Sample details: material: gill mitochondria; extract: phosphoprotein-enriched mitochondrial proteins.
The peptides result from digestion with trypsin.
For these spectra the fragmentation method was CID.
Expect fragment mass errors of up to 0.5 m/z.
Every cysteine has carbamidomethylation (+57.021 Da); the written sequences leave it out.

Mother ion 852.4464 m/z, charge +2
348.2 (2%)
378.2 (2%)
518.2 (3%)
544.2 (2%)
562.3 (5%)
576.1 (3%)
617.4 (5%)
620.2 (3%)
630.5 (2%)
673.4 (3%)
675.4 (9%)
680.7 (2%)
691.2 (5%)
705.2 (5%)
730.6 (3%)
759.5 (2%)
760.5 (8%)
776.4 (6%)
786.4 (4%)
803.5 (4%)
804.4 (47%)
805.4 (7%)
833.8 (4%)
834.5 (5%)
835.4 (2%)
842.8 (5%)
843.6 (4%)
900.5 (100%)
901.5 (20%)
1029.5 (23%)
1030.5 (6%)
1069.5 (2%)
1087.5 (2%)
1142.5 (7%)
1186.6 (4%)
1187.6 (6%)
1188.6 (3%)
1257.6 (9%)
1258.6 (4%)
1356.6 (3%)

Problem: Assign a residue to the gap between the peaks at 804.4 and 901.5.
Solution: Difference 97.1, in line with proline (P) (residue mass 97.1).

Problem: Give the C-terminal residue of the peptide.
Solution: Arginine, written R.

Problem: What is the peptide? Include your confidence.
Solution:
- AIYVDLEPSVVDEVR, probability 99%

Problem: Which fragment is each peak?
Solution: b3+ (348.2); y4+ (518.2); b5-H2O+ (544.2); b5+ (562.3); y5+ (617.4); b6+ (675.4); y13++ (760.5); a7+ (776.4); y7+ (803.5); b7+ (804.4); b7+ isotope (805.4); y8+ (900.5); b8+ (901.5); y9+ (1029.5); y9+ isotope (1030.5); b10-H2O+ (1069.5); b10+ (1087.5); y10+ (1142.5); b11+ (1186.6); y11+ (1257.6); y11+ isotope (1258.6); y12+ (1356.6)

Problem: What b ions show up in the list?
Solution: b3, b5, b6, b7, b8, b10 and b11.

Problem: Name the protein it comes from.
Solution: Tubulin alpha chain (A0A8W8LT19), residues 67 to 81.